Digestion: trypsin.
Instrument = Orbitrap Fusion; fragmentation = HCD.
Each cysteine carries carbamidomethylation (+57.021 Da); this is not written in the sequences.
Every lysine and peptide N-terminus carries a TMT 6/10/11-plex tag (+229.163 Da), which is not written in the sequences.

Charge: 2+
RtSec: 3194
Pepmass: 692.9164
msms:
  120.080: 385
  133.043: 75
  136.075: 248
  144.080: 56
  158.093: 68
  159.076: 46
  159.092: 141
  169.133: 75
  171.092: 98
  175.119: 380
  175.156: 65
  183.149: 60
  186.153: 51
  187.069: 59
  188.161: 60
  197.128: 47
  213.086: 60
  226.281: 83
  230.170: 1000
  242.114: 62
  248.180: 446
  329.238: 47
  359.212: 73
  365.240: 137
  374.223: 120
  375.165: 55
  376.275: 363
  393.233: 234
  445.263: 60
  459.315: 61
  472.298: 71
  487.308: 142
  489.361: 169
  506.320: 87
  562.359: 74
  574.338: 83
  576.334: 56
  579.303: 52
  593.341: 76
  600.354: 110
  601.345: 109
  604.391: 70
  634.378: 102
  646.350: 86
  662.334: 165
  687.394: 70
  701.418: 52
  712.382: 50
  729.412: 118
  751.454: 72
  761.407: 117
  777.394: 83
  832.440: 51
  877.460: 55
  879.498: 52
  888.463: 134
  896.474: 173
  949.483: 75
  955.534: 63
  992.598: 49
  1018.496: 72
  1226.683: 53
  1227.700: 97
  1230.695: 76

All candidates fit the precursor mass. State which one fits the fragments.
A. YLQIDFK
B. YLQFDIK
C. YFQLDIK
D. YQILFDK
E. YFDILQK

It is B, YLQFDIK. b and y ions matched to peaks: 7 for A, 9 for B, 6 for C, 5 for D and 3 for E.

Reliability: 0.99
Fragment annotation:
y1	376.275
y2	489.361
y3	604.391
y4	751.454
y6	992.598
b1	393.233
b2	506.320
b3	634.378
b5	896.474
a1	365.240
F immonium	120.080
Y immonium	136.075
intact tag	230.170